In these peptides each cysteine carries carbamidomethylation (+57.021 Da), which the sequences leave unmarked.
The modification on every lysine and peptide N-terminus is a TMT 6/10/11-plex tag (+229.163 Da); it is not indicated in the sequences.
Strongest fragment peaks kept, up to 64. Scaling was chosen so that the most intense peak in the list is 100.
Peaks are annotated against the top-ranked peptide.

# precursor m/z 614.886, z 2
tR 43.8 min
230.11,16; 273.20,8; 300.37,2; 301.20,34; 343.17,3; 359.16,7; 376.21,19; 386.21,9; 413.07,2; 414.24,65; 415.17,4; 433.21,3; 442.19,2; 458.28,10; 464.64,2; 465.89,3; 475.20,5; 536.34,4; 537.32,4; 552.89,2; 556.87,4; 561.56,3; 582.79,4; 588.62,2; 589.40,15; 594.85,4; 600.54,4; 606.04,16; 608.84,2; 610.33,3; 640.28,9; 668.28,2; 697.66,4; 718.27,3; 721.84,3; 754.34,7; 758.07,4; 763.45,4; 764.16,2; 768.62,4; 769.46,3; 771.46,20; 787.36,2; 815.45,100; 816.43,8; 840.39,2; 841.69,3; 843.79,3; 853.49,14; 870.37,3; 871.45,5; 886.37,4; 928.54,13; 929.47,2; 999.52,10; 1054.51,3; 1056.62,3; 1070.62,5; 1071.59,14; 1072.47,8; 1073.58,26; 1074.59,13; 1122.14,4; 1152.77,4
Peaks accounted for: y1 = 376.21, y2 = 475.20, y3 = 589.40, y5 = 815.45, y6 = 928.54, b1 = 301.20, b2 = 414.24, b4 = 640.28, b5 = 754.34, b6 = 853.49, y1-NH3 = 359.16, y2-NH3 = 458.28, a1 = 273.20, a2 = 386.21, parent-H2O++ = 606.04, b2 isotope = 415.17, y5 isotope = 816.43, y6 isotope = 929.47
Rank 1: ALPENVK
How sure: very high, 99%
Alternative assignments: none
Modifications: only the fixed ones
Elemental formula: C50[13C]8H99N11[15N]2O15
Monoisotopic mass: 1227.7593 Da
Bond coverage: 5 of 6
Measured neutral mass: 1227.757 Da
Stretches of unproven order: P3-E4

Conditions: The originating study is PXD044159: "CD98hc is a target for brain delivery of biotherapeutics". Organism(s): Homo sapiens. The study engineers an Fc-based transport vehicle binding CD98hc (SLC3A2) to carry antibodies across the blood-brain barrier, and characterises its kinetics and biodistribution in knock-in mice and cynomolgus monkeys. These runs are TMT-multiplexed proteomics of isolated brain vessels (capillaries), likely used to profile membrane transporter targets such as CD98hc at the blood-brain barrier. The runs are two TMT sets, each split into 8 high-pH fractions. Brain capillaries lysed in DDM buffer, sonicated, reduced/alkylated, TCA-precipitated, LysC/trypsin digested, TMT 10-plex labelled, pooled, high-pH reversed-phase fractionated into 8 fractions; LC-MS2/MS3 on Orbitrap Fusion. The peptides result from digestion with trypsin. Instrument = Orbitrap Fusion; fragmentation = CID. The fragment scans are low resolution (about ±0.5 m/z).